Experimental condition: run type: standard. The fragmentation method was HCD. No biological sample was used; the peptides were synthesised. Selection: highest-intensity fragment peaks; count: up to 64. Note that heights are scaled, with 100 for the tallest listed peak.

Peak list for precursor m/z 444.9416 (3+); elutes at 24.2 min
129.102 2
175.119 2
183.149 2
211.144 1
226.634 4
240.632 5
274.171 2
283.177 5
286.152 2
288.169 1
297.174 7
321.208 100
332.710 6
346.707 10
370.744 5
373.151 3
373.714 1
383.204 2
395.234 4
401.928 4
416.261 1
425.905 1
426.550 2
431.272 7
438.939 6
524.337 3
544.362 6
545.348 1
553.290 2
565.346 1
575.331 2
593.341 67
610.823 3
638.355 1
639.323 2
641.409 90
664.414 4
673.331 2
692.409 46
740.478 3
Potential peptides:
* ERPPLVPLQKR, probability 99%
PTMs: none; Calculated mass: 1331.8038 Da; Precursor error: -0.6 ppm; Share of listed intensity explained: 91%; Backbone bonds with an ion: 9 of 10; Observed mass: 1331.803 Da; Order not fixed by the main ion series: Q9-K10
Peaks accounted for:
175.119	y1
183.149	PL-CO internal
211.144	PL internal
240.632	b4++
286.152	b2
288.169	b5-H2O++
297.174	b5++
321.208	y5++
346.707	b6++
370.744	y6++
383.204	b3
395.234	b7++
401.928	y10+++
431.272	y3
438.939	p-H2O+++
524.337	y9++
544.362	y4
565.346	a5
575.331	b5-H2O
593.341	b5
641.409	y5
664.414	a6
692.409	b6
740.478	y6